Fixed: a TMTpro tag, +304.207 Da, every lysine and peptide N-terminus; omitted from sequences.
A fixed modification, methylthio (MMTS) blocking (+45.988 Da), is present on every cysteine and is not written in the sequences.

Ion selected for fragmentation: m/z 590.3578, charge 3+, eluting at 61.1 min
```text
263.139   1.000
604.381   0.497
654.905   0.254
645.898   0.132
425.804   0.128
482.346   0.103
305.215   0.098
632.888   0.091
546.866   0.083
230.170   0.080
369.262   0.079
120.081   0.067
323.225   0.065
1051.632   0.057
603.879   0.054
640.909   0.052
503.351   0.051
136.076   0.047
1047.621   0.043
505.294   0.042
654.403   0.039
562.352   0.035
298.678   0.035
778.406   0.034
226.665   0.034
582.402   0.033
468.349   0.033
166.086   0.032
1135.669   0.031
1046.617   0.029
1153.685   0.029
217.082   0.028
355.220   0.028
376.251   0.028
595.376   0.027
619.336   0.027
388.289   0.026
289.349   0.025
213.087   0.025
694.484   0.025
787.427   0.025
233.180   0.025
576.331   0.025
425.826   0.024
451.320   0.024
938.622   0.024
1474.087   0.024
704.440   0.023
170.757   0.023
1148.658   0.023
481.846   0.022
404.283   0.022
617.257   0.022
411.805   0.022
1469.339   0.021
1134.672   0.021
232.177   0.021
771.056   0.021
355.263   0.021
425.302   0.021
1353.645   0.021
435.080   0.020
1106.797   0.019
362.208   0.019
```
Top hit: KIIEDTVVPF
Probability correct: 99%
Other contenders: n/a
Modifications: only the fixed ones; Error: -6.5 ppm; Bonds covered: 9 of 9; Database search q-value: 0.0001; Protein match: LIM and calponin homology domains-containing protein 1 (LIMCH1, Q9UPQ0); Protein positions: 823-832
Annotated peaks: F immonium = 120.081, y1 = 166.086, int. DT = 217.082, y2 = 263.139, whole tag = 305.215, y3 = 362.208, b1^2+ = 369.262, b2^2+ = 425.804, b3^2+ = 482.346, b4^2+ = 546.866, b5-H2O^2+ = 595.376, b5^2+ = 604.381, b6-H2O^2+ = 645.898, b6^2+ = 654.905, b7^2+ = 704.440

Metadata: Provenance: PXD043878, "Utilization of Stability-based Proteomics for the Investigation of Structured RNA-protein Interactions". Taxonomy: Homo sapiens. The sample: strain: LNCaP; material: nuclear lysate. Cleavage enzyme: trypsin. The peptide ions were fragmented by HCD; the mass spectrometer was Orbitrap Exploris 480.